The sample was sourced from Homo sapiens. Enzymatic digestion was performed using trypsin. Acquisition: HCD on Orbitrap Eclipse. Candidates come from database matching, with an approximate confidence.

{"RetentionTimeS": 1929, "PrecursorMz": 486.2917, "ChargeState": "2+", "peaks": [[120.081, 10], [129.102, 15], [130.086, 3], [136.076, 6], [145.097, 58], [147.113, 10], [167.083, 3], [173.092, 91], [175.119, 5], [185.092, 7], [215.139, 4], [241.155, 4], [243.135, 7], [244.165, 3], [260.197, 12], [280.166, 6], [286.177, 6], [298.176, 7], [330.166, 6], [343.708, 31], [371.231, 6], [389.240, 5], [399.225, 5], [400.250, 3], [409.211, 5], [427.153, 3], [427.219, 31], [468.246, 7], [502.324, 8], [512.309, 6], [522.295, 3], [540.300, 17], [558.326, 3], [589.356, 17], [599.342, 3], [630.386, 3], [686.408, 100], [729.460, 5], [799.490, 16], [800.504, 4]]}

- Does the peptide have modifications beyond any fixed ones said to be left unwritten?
  No, nothing to report.

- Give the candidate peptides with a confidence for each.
  * TALPSLELK: 0.99

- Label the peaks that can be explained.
  686.408 y6; 173.092 b2; 145.097 a2; 427.219 int. PSLE; 343.708 y6(2+); 540.300 int. PSLEL; 589.356 y5; 799.490 y7; 129.102 y1-H2O; 260.197 y2; 147.113 y1; 502.324 y4; 185.092 int. PS; 243.135 int. LE; 298.176 int. LPS; 280.166 int. LPS-H2O; 286.177 b3; 330.166 int. SLE; 371.231 y3-H2O; 389.240 y3; 215.139 int. LE-CO; 167.083 int. PS-H2O; 130.086 y1-NH3; 400.250 y7(2+)

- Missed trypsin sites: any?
  No missed sites.

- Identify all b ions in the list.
  b2 and b3.

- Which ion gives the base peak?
  That's y6 at m/z 686.408, in other words the last 6 residues (PSLELK), charge 1+.